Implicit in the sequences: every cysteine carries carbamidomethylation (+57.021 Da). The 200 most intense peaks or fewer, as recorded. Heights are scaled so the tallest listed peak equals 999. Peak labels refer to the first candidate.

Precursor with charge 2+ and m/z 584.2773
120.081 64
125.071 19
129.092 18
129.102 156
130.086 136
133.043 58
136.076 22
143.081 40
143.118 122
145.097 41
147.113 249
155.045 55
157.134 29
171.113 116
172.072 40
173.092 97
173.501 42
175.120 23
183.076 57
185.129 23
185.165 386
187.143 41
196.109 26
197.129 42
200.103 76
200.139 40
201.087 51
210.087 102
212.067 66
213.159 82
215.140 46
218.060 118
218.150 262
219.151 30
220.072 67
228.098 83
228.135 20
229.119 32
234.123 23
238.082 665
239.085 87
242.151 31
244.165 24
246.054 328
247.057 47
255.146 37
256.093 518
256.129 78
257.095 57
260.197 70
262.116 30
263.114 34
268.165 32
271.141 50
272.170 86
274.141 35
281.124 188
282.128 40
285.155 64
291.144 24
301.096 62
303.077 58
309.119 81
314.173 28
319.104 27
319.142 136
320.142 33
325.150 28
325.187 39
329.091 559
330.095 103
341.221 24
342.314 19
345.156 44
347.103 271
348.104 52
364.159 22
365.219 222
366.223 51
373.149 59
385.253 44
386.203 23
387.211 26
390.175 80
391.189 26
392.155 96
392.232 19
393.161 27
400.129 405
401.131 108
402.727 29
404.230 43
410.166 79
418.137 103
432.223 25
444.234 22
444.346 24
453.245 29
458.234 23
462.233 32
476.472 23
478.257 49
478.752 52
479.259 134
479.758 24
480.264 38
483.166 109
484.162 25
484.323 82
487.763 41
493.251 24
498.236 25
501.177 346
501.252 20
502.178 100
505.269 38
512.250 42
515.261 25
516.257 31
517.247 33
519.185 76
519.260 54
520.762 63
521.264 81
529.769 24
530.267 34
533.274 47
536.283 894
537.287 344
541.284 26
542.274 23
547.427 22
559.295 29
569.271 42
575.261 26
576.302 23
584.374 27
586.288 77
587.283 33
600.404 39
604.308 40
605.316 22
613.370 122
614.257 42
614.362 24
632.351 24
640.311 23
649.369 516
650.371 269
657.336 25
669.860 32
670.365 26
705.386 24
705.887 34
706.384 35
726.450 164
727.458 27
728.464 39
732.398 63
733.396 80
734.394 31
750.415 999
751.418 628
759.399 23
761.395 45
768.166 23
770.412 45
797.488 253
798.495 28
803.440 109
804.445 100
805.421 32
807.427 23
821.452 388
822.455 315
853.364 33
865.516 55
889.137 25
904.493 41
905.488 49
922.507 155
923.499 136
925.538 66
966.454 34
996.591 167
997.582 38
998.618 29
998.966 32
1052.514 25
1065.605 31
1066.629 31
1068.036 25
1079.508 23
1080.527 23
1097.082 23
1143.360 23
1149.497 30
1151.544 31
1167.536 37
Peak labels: [(147.113, "y1"), (218.150, "y2"), (365.219, "y3"), (479.259, "y4"), (536.283, "y5"), (649.369, "y6"), (325.187, "y6(2+)"), (750.415, "y7"), (821.452, "y8"), (922.507, "y9"), (246.054, "b2"), (347.103, "b3"), (418.137, "b4"), (519.185, "b5"), (129.102, "y1-H2O"), (130.086, "y1-NH3"), (200.139, "y2-H2O"), (462.233, "y4-NH3"), (519.260, "y5-NH3"), (732.398, "y7-H2O"), (733.396, "y7-NH3"), (803.440, "y8-H2O"), (904.493, "y9-H2O"), (453.245, "y9-NH3(2+)"), (329.091, "b3-H2O"), (400.129, "b4-H2O"), (501.177, "b5-H2O"), (614.257, "b6-H2O"), (218.060, "a2"), (319.104, "a3"), (143.118, "LG-CO internal"), (145.097, "TA-CO internal"), (171.113, "LG internal"), (172.072, "GN internal"), (173.092, "TA internal"), (187.143, "TL-CO internal"), (197.129, "TL-H2O internal"), (215.140, "TL internal"), (234.123, "NF-CO internal"), (256.129, "TAT-H2O internal"), (262.116, "NF internal"), (274.141, "TAT internal"), (285.155, "LGN internal"), (319.142, "GNF internal"), (386.203, "TLGN internal"), (390.175, "GNFA internal"), (432.223, "LGNF internal"), (120.081, "immonium F"), (133.043, "immonium C(cam)"), (219.151, "y2 isotope"), (247.057, "b2 isotope"), (320.142, "GNF internal isotope"), (330.095, "b3-H2O isotope"), (348.104, "b3 isotope"), (366.223, "y3 isotope"), (401.131, "b4-H2O isotope"), (480.264, "y4 isotope"), (502.178, "b5-H2O isotope"), (537.287, "y5 isotope"), (650.371, "y6 isotope"), (734.394, "y7-NH3 isotope"), (751.418, "y7 isotope"), (804.445, "y8-H2O isotope"), (822.455, "y8 isotope")]
Match: [Formyl]-GCTATLGNFAK
Probability correct: 90%
Backbone bonds with an ion: 9 of 10
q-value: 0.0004
Observed mass: 1166.540 Da
Order taken from the database: G1-C2

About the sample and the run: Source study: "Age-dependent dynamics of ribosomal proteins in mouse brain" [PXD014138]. The material is from Mus musculus. Ribosome-enriched fractions briefly run into 1D SDS gel, reduced (DTT), alkylated (iodoacetamide), in-gel trypsin digested; nano-LC on 500 mm x 75 µm C18 column (Ultimate 3000) with Orbitrap Fusion, DDA and DIA acquisition. Digestion was done with trypsin. The peptides were measured on Orbitrap Fusion.